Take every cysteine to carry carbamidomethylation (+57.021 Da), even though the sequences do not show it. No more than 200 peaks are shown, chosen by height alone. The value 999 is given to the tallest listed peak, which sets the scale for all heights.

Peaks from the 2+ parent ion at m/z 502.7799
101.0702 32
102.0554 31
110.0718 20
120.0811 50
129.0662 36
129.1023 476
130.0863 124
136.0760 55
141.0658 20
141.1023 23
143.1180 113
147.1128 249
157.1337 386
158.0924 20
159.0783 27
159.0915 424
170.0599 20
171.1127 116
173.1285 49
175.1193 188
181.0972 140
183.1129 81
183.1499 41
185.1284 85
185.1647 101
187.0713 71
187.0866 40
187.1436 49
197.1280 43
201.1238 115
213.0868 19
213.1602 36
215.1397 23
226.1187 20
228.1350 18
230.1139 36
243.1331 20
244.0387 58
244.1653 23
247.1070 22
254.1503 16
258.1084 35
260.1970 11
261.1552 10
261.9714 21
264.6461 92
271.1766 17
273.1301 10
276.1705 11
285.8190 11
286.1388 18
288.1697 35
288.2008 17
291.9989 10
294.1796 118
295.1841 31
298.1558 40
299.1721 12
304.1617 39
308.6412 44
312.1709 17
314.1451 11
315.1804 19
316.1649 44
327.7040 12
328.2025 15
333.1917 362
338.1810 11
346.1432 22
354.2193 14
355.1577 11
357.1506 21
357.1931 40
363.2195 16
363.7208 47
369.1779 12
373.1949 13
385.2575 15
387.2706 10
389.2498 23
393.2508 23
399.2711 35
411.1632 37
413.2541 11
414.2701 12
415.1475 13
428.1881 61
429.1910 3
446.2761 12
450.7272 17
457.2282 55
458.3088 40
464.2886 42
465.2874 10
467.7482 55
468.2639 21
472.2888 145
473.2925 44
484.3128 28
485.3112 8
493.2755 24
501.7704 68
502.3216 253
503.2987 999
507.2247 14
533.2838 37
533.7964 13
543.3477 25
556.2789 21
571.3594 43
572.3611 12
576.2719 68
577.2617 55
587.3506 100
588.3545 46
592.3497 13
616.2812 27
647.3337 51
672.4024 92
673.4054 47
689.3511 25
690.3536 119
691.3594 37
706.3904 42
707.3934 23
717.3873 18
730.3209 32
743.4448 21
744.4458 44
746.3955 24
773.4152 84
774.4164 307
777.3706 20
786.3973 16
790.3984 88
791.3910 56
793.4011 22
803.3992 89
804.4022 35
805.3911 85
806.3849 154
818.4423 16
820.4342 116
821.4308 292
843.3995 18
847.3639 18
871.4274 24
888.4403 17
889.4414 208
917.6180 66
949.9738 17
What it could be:
#1 ALNNQAVFK	high, 99%
Modifications: none
Molecular formula: C45H73N13O13
Protein match: Male fertility factor kl5 (kl-5, Q5LJN5)
Position in protein: 3875-3883
Species: Drosophila melanogaster
Ion assignments:
ion	m/z
Imm-Q	101.0702
Imm-F	120.0811
y1-H2O	129.1023
y1-NH3	130.0863
y1	147.1128
a2	157.1337
b2	185.1284
a3	271.1766
y2-H2O	276.1705
y2	294.1796
y2 M+1	295.1841
b3	299.1721
y3	393.2508
y4-H2O	446.2761
y4	464.2886
y4 M+1	465.2874
y5	592.3497
y6	706.3904
y6 M+1	707.3934
y7-NH3	803.3992
y7-NH3 M+1	804.4022
y7	820.4342
Probably co-isolated: LDGEEAVIR, 2+, precursor 501.27. Ions: y1 175.1193, b3 286.1388, y3 387.2706, y4 458.3088, y5 587.3506, y7 773.4152, y8 888.4403

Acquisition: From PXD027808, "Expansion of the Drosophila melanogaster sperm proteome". Sample organism: Drosophila melanogaster. The sample: strain: w1118; material: sperm from seminal vesicles; time: 7 days old; medium: cornmeal medium. The digesting enzyme was trypsin. Instrument: Q Exactive.